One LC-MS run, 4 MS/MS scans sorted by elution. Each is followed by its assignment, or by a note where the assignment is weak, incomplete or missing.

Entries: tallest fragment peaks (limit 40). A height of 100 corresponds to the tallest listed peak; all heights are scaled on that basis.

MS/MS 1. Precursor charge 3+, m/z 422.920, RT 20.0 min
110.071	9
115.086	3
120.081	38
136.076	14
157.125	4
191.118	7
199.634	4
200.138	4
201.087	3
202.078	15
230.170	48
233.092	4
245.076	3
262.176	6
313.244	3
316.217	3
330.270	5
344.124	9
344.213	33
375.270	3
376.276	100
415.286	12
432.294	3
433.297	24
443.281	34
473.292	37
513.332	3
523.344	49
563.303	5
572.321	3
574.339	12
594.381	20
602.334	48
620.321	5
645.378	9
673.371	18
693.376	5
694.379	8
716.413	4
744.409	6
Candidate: K[+229.1629]DEAAFK[+229.1629] - medium
Explained peaks: 120.081 -> imm F, 201.087 -> int(EA), 230.170 -> cleaved tag, 245.076 -> int(DE), 262.176 -> y2++, 330.270 -> a1+, 376.276 -> y1+, 473.292 -> b2+, 523.344 -> y2+, 574.339 -> a3+, 594.381 -> y3+, 602.334 -> b3+, 645.378 -> a4+, 673.371 -> b4+, 716.413 -> a5+, 744.409 -> b5+

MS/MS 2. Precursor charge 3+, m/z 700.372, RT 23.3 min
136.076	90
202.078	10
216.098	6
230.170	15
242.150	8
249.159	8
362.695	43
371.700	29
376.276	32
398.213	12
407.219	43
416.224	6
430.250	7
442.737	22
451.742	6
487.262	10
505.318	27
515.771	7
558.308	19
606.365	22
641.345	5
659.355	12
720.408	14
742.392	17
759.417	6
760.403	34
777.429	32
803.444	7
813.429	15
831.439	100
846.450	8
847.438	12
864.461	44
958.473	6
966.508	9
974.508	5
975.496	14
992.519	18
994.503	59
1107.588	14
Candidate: unidentified

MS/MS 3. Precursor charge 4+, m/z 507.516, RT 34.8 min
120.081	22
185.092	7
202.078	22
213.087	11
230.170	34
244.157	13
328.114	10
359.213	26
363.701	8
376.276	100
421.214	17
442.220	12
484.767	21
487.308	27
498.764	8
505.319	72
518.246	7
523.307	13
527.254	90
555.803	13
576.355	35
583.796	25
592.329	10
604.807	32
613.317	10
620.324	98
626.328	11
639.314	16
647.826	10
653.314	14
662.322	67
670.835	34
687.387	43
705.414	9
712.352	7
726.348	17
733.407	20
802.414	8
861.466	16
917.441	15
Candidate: [+229.1629]-EFNIQIPDDQAEK[+229.1629] and a sodium ion in place of a proton (+21.982 Da), position not fixed by the fragments - fairly high
Source protein: Acyl carrier protein (acpP, A0A0N0IUJ0)
Explained peaks: 120.081 -> imm F, 185.092 -> int(PD-CO), 213.087 -> int(PD), 230.170 -> cleaved tag, 244.157 -> y2-H2O++, 359.213 -> b1+, 376.276 -> y1+, 421.214 -> y5++, 487.308 -> y2-H2O+, 505.319 -> y2+, 518.246 -> y7-H2O++, 527.254 -> y7++, 576.355 -> y3+, 583.796 -> y8++, 592.329 -> a3+, 620.324 -> b3+, 639.314 -> y9-NH3++, 647.826 -> y9++, 687.387 -> y4-NH3+, 705.414 -> a4+, 733.407 -> b4+, 861.466 -> b5+

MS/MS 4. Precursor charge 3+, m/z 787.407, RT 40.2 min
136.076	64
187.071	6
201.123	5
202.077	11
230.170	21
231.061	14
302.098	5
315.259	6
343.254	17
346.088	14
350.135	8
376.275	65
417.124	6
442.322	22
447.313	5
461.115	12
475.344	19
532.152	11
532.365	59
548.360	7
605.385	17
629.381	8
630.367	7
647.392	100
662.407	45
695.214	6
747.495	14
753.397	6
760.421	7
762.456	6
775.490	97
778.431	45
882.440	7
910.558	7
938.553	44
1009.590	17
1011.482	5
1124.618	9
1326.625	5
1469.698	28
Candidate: [+229.1629]-IVYGLYADDDDLMN[+0.9840]GVK[+229.1629] - high
Matched intensity: 90%
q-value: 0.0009
Explained peaks: 136.076 -> imm Y, 187.071 -> int(AD), 230.170 -> cleaved tag, 231.061 -> int(DD), 302.098 -> int(ADD), 315.259 -> a1+, 343.254 -> b1+, 346.088 -> int(DDD), 350.135 -> int(YAD), 376.275 -> y1+, 417.124 -> int(ADDD), 442.322 -> b2+, 461.115 -> int(DDDD), 475.344 -> y2+, 532.365 -> y3+, 605.385 -> b3+, 629.381 -> y4-H2O+, 630.367 -> y4-NH3+, 647.392 -> y4+, 662.407 -> b4+, 747.495 -> a5+, 775.490 -> b5+, 778.431 -> y5+, 910.558 -> a6+, 938.553 -> b6+, 1009.590 -> b7+, 1124.618 -> b8+, 1469.698 -> b11+

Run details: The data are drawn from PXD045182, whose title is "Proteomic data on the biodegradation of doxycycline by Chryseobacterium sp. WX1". The biological source of the sample is Chryseobacterium sp. P567. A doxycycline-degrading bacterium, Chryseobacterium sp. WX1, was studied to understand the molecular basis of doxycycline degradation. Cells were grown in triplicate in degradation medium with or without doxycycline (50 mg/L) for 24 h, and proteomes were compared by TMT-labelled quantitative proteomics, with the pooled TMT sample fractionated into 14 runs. The sample: strain: WX1; material: cells; time: 24 h; medium: doxycycline degradation medium. Proteins were digested with trypsin. Mass spectrometer Orbitrap Exploris 480, fragmentation HCD.